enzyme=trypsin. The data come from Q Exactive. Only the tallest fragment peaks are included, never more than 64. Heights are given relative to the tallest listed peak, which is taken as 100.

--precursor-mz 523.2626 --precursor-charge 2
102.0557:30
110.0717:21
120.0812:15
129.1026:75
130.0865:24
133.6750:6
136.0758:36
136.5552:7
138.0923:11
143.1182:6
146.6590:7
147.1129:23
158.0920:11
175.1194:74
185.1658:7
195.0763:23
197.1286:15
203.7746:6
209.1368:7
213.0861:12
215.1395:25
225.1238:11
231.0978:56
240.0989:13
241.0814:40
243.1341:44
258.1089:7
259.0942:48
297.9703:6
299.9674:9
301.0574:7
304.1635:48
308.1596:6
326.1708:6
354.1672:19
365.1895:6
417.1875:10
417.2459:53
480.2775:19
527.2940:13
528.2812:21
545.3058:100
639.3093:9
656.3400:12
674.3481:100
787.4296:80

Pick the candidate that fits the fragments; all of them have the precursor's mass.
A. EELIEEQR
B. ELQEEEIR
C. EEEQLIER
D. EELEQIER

It is D, EELEQIER. The b and y ion matches total 4 for A, 3 for B, 5 for C and 7 for D.

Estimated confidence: 99%
Assigned peaks: a_1 102.0557, y_1-NH3 158.0920, y_1 175.1194, internal EL-CO 215.1395, internal EL-H2O 225.1238, a_2 231.0978, internal EQ-H2O 240.0989, b_2-H2O 241.0814, internal EL 243.1341, internal EQ 258.1089, b_2 259.0942, y_2 304.1635, b_3-H2O 354.1672, y_3 417.2459, y_4-H2O 527.2940, y_4-NH3 528.2812, y_4 545.3058, y_5-H2O 656.3400, y_5 674.3481, y_6 787.4296